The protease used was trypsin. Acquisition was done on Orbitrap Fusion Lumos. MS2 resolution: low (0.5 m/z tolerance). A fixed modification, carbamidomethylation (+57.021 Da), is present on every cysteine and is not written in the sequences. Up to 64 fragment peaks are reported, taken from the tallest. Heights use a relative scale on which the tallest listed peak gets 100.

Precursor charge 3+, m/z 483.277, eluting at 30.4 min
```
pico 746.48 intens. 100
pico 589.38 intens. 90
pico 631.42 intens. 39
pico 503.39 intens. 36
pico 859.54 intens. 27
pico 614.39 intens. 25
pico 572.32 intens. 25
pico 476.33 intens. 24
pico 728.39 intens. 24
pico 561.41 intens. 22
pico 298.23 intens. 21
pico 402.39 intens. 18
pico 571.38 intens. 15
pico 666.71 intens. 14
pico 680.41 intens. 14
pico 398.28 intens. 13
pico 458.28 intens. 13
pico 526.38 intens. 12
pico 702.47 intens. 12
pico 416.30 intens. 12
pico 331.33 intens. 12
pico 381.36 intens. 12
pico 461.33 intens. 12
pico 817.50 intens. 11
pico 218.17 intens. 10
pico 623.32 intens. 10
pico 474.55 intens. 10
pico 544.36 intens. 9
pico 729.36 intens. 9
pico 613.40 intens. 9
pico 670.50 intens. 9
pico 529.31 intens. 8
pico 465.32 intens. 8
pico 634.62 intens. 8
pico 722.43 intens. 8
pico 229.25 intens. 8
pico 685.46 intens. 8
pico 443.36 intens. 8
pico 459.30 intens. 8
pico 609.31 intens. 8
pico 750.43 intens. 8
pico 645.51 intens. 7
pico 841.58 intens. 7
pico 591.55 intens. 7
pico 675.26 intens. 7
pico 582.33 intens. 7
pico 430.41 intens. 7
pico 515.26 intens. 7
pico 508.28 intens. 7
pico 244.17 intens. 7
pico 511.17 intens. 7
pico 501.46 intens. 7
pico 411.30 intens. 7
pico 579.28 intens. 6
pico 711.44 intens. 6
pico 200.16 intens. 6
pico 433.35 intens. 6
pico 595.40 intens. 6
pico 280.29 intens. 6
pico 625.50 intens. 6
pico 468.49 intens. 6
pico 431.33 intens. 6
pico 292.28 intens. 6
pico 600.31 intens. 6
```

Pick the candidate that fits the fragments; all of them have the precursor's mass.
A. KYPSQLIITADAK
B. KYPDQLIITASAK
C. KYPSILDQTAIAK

Answer: C

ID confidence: 0.99
Peak labels:
200.16,y2-H2O
218.17,y2
292.28,b2
331.33,y3
402.39,y4
430.41,y8(2+)
458.28,b4-H2O
476.33,b4
503.39,y5
561.41,a5
571.38,b5-H2O
572.32,b5-NH3
589.38,b5
613.40,y6-H2O
614.39,y6-NH3
631.42,y6
685.46,b6-NH3
702.47,b6
746.48,y7
817.50,b7
859.54,y8